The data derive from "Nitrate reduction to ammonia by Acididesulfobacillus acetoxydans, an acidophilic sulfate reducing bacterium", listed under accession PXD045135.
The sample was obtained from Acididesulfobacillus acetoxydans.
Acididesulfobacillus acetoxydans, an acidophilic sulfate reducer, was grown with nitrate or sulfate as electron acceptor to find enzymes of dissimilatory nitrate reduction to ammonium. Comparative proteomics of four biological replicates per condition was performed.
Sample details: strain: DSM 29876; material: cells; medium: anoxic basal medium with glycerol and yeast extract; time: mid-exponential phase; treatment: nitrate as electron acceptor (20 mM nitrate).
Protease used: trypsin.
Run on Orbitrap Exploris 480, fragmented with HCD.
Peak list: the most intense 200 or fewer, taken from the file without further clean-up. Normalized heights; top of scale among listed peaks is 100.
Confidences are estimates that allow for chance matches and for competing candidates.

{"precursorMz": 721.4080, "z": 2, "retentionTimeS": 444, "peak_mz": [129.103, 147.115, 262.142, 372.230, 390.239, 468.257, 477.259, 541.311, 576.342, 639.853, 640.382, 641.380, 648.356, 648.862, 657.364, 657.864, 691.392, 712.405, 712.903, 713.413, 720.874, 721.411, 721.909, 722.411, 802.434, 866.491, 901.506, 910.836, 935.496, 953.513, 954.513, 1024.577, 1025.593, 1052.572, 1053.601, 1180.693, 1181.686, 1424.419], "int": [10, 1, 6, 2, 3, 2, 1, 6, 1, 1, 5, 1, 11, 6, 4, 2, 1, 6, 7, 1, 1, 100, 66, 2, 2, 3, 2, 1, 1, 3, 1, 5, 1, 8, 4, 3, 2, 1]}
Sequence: IVRGDVPESVKDK (prob. 99%)
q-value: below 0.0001
Protein: Chaperone protein ClpB (clpB, A0A8S0WGE1)
Residues: 226-238
Protein's organism: Acididesulfobacillus acetoxydans
Neutral mass: 1440.801 Da
Annotated peaks: [(129.103, "y1-H2O"), (147.115, "y1"), (262.142, "y2"), (372.230, "y3-H2O"), (390.239, "y3"), (468.257, "b9-H2O(2+)"), (477.259, "b9(2+)"), (541.311, "b5"), (576.342, "y5"), (639.853, "b12-NH3(2+)"), (640.382, "b6"), (641.380, "b6 13C"), (648.356, "b12(2+)"), (648.862, "b12(2+) 13C"), (712.405, "parent-H2O(2+)"), (712.903, "parent-NH3(2+)"), (721.411, "parent(2+)"), (721.909, "parent(2+) 13C"), (722.411, "parent(2+) 13C2"), (802.434, "y7"), (866.491, "b8"), (901.506, "y8"), (935.496, "b9-H2O"), (953.513, "b9"), (954.513, "b9 13C"), (1052.572, "b10"), (1180.693, "b11"), (1181.686, "b11 13C")]